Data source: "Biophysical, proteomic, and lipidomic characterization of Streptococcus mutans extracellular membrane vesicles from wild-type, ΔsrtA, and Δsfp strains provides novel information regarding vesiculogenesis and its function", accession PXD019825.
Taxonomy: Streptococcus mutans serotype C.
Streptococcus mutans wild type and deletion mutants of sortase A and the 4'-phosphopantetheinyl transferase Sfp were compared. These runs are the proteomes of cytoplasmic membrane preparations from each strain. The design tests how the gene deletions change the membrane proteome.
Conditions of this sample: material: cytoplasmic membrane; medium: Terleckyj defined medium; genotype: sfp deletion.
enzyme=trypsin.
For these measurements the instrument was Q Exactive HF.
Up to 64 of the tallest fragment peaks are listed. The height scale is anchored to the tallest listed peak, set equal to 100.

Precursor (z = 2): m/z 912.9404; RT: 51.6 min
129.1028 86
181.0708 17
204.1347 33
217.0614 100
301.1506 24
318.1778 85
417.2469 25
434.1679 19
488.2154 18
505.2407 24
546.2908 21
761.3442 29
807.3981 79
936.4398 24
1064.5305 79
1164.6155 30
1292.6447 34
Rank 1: FDGNVEVKEGGFEVNGK
ID confidence: 0.99
PTMs: none | Calculated mass: 1823.8690 Da | Precursor error: -1.5 ppm | Backbone bonds with an ion: 9 of 16 | Source protein: Glyceraldehyde-3-phosphate dehydrogenase (gapC, Q8DVV3) | Protein's organism: Streptococcus mutans | Observed mass: 1823.866 Da
Assigned peaks: [(129.1028, "y1-H2O"), (204.1347, "y2"), (301.1506, "y3-NH3"), (318.1778, "y3"), (417.2469, "y4"), (434.1679, "b4"), (546.2908, "y5"), (761.3442, "b7"), (807.3981, "y8"), (936.4398, "y9"), (1064.5305, "y10"), (1292.6447, "y12")]